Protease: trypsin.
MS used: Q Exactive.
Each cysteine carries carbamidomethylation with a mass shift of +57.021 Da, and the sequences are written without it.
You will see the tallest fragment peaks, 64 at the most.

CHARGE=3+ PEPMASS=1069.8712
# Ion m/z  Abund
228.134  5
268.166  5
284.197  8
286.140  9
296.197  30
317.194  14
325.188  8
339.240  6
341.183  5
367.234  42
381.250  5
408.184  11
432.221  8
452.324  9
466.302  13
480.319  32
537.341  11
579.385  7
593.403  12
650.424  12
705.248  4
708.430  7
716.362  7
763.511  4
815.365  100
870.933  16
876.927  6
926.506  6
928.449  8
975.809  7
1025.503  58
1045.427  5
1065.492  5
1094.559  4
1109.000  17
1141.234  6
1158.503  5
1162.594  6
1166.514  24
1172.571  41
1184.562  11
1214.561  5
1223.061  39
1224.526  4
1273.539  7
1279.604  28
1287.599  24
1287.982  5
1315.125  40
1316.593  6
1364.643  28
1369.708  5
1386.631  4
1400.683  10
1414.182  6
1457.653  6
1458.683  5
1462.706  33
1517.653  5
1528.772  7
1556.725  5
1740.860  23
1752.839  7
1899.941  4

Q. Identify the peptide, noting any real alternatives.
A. LGIPVVAIIDSNCDPDKIDFPIPGNDDAAR
Reliability: secure

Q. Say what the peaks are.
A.
317.19 → y3
432.22 → y4
815.37 → y8
408.18 → y8++
928.45 → y9
1025.50 → y10
1172.57 → y11
1287.60 → y12
1400.68 → y13
1528.77 → y14
1740.86 → y16
870.93 → y16++
1065.49 → y19++
1109.00 → y20++
1166.51 → y21++
1223.06 → y22++
1279.60 → y23++
1315.13 → y24++
1364.64 → y25++
1414.18 → y26++
1462.71 → y27++
284.20 → b3
381.25 → b4
480.32 → b5
579.39 → b6
650.42 → b7
763.51 → b8
452.32 → a5
268.17 → int(GIP)
296.20 → int(PVV)
341.18 → int(PDK)
367.23 → int(GIPV)
593.40 → int(PVVAII)
716.36 → int(PDKIDF)

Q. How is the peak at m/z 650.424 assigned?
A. At m/z 650.424: b7, corresponding to the first 7 residues (LGIPVVA), charge 1+.

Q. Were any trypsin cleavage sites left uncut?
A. Cleavage was missed after K17, for a total of 1.

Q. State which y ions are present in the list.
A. y3, y4, y8, y9, y10, y11, y12, y13, y14, y16, y19, y20, y21, y22, y23, y24, y25, y26 and y27.